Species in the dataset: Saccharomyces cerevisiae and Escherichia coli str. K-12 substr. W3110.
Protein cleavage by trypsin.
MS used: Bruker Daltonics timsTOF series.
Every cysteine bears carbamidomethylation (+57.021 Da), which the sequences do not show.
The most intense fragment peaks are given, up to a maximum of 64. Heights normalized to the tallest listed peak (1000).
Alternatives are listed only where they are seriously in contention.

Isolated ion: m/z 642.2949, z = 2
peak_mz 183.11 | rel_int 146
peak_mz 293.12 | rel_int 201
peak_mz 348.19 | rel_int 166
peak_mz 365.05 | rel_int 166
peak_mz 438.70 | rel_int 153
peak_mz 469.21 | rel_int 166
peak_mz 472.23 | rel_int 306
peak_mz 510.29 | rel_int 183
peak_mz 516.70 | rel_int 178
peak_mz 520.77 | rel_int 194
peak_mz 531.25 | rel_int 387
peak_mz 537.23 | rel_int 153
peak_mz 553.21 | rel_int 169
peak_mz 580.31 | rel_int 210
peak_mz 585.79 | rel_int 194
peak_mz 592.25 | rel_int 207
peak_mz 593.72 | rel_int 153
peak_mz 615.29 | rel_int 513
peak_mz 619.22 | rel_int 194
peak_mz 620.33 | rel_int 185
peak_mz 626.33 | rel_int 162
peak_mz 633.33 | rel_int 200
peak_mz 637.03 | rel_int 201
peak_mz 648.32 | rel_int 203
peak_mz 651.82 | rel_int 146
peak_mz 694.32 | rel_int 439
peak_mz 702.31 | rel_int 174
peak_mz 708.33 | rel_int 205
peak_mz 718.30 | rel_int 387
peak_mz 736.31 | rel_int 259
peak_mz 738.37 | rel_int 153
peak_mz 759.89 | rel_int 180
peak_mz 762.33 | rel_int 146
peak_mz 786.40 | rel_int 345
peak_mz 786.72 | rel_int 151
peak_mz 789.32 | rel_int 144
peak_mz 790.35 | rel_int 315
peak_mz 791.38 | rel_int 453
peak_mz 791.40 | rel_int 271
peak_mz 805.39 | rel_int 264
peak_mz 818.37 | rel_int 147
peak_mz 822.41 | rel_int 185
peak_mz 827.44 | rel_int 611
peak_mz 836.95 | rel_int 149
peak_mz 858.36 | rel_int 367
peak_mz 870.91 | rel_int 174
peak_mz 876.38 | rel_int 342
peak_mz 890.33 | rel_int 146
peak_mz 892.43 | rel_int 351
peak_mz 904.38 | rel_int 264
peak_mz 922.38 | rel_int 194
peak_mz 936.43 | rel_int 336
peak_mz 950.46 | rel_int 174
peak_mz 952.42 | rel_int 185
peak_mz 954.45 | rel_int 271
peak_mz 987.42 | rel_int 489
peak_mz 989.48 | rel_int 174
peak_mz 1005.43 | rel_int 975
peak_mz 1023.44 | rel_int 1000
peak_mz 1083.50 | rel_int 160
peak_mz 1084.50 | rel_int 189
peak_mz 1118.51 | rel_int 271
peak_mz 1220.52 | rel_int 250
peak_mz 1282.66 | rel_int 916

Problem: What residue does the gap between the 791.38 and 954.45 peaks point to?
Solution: The gap comes to 163.07. The residue that fits is tyrosine (Y), residue mass 163.06.

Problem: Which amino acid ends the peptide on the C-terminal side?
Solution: That is glutamate (E).

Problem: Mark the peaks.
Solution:
| m/z | ion |
|---|---|
| 791.38 | y6 |
| 954.45 | y7 +Y |
| 1083.50 | y8 +E |
| 736.31 | b6 |
| 922.38 | b7 +W |
| 1023.44 | b8 +T |
| 936.43 | y7-H2O |
| 469.21 | y7-NH3 2+ |
| 718.30 | b6-H2O |
| 904.38 | b7-H2O |
| 1005.43 | b8-H2O |
| 1118.51 | b9-H2O |
| 531.25 | int KDWT |
| 1084.50 | y8 M+1 |

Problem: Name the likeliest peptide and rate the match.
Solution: EAEYKDWTIE
Conf.: firm

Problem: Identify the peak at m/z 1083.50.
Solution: The signal at m/z 1083.50 corresponds to y8, namely the last 8 residues (EYKDWTIE), charge 1+.

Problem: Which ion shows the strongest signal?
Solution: m/z 1023.44 corresponds to b8, i.e. the first 8 residues (EAEYKDWT), charge 1+.

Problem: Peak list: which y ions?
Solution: y6, y7 and y8.